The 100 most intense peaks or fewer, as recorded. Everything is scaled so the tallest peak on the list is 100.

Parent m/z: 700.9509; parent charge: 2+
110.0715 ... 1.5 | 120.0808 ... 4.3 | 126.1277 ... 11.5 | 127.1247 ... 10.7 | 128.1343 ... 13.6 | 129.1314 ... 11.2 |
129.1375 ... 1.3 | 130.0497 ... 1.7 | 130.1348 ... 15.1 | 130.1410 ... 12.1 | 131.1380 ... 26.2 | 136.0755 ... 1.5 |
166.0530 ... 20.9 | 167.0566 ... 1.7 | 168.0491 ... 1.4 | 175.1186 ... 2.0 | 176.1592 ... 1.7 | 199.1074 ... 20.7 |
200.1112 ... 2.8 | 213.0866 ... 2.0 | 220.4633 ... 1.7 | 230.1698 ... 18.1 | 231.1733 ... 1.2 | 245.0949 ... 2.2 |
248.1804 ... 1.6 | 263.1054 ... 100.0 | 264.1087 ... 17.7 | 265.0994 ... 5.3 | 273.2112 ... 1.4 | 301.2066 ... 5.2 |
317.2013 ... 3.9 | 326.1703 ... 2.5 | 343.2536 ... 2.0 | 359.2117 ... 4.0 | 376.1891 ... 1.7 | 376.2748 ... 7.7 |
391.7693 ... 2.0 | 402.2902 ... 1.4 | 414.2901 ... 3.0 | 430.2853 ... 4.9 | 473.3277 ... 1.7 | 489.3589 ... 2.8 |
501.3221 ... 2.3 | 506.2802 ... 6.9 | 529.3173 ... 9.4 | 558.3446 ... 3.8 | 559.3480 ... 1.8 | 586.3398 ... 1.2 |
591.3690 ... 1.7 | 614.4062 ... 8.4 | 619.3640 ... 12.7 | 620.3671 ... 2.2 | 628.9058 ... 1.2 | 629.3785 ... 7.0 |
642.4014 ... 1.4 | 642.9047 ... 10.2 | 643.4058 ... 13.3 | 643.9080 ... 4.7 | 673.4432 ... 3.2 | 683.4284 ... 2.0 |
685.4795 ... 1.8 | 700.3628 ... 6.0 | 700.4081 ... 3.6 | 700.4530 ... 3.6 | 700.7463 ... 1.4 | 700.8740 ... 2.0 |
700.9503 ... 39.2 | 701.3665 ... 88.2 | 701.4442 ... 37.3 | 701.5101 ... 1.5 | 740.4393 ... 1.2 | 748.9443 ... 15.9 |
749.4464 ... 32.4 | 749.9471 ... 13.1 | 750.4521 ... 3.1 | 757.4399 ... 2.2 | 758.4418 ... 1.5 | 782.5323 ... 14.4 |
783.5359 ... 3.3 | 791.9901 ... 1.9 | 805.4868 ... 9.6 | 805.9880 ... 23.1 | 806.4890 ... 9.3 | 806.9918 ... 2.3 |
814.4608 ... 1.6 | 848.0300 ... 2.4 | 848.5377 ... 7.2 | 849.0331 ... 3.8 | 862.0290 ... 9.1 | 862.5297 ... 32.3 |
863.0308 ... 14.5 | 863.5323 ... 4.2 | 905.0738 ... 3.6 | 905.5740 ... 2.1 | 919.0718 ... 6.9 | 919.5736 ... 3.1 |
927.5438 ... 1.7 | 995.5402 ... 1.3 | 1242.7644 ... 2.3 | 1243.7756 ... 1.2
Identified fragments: imm F (120.0808), reporter ion (126.1277), reporter ion (127.1247), reporter ion (128.1343), reporter ion (129.1314), reporter ion (129.1375), reporter ion (130.1348), reporter ion (130.1410), reporter ion (131.1380), tag ion (230.1698), tag ion 13C (231.1733), b1 (359.2117), y1 (376.2748), y5^2 (391.7693), y2 (489.3589), b2 (506.2802), a3 (591.3690), b3 (619.3640), b3 13C (620.3671), y4 (685.4795), precursor^2 (700.9503), y5 (782.5323), y5 13C (783.5359)
Candidate sequences:
- [TMT6plex]-EFLPPVIK[TMT6plex] (confidence 0.75)
Neutral mass: 1399.887 Da

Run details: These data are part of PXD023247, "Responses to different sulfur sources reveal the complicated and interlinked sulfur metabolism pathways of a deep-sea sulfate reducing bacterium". The material is from Oceanidesulfovibrio marinus. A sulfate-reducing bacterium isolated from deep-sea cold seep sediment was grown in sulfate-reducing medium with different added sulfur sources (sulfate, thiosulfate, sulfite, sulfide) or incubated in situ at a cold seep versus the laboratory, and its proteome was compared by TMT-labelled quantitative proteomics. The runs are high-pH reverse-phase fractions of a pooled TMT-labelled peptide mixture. Cleavage enzyme: trypsin. The peptide ions were fragmented by HCD; the mass spectrometer was Q Exactive Plus.